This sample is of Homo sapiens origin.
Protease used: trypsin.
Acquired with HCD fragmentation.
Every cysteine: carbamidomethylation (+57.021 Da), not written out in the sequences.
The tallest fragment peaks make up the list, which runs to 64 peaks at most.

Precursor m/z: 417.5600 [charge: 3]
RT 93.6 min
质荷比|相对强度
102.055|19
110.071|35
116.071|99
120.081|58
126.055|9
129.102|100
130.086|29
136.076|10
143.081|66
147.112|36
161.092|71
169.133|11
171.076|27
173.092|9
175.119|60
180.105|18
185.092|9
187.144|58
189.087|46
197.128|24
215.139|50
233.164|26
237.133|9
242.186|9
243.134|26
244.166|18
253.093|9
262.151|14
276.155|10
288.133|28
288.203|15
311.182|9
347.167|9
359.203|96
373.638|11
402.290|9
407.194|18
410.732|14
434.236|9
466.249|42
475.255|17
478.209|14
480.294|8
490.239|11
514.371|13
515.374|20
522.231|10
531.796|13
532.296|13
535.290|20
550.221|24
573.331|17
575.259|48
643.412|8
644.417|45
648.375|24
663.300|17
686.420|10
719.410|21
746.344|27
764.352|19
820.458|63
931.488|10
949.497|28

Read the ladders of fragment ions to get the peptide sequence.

The neutral mass of the precursor (m/z 417.5600, 3+) is 1249.658 Da.

y series | from C-terminus | start H2O + H+ (19.018):
y1 147.112: +128.094 = K
y2 276.155: +129.043 = E
y3 407.194: +131.039 = M
y4 535.290: +128.096 = K
y5 648.375: +113.085 = L/I
y6 719.410: +71.035 = A
y7 820.458: +101.048 = T
y8 949.497: +129.039 = E
How far from the last y ion to MH+? 301.17 = a stretch that the mass alone does not identify

From these steps alone: <301.17>ETALKMEK. Mass does not tell L from I, so L stands for either.

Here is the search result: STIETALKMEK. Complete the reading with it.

Gap 301.17 -> STI (301.164)
Total: 1249.659 Da calculated, 1249.658 Da from the precursor.

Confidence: 0.99
Ions assigned: {"imm. E": 102.055, "y1-H2O": 129.102, "y1-NH3": 130.086, "y1": 147.112, "a2": 161.092, "b2-H2O": 171.076, "b2": 189.087, "y2": 276.155, "y3": 407.194, "y7(2+)": 410.732, "y8-H2O(2+)": 466.249, "y8(2+)": 475.255, "y9(2+)": 531.796, "y9(2+)+i": 532.296, "y4": 535.290, "y5": 648.375, "y6": 719.410, "y7": 820.458, "y8-H2O": 931.488, "y8": 949.497}